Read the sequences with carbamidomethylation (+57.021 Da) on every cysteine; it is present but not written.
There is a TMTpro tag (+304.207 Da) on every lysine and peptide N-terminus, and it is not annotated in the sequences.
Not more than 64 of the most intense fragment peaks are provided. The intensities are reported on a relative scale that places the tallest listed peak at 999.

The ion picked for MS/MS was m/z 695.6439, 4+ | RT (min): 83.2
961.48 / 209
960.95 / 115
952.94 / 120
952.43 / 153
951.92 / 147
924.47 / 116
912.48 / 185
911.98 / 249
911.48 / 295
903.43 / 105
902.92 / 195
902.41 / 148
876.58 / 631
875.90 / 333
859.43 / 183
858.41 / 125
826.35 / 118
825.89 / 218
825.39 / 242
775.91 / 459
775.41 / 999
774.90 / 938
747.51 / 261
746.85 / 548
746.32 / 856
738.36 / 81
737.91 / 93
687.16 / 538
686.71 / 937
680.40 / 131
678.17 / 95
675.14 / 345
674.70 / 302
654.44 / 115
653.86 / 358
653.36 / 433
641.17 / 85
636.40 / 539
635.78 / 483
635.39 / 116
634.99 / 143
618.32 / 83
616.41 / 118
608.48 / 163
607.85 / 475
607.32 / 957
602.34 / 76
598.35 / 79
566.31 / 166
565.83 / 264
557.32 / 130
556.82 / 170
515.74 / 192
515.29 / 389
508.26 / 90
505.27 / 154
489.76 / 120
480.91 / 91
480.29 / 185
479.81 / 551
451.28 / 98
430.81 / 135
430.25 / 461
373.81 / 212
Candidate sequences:
#1 AEIQIVATTGWPQATIGPVRPGGR - high, 90%
Modified residues: only the fixed ones
Calculated monoisotopic mass: 2778.5465 Da
Error: -0.0 ppm
Share of listed intensity explained: 20%
Cleavages seen: 10 of 23
Source protein: Extracellular small neutral protease (KY5_0090c, A0A291Q0S3)
Residues: 83-106
Protein's organism: Streptomyces formicae
Order taken from the database: A1-E2, Q4-I5, P12-G17, P18-R24
Fragment ions:
m/z 775.41: y15++
m/z 746.85: y14++
m/z 653.36: y13++
m/z 875.90: y17++
m/z 911.48: y18++
m/z 825.39: y16++
m/z 859.43: b5+
m/z 505.27: b2+
m/z 960.95: y19++
m/z 641.17: y19+++ or y6+
m/z 618.32: b3+
m/z 738.36: y7+

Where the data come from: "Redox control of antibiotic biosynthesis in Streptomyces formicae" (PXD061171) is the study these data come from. Organism: Streptomyces formicae. Sample details: material: whole-cell biomass; medium: SFM agar; time: 5 days growth. Protein cleavage by trypsin. How were the spectra acquired? On Orbitrap Eclipse, using CID. Fragment tolerance: 0.5 m/z.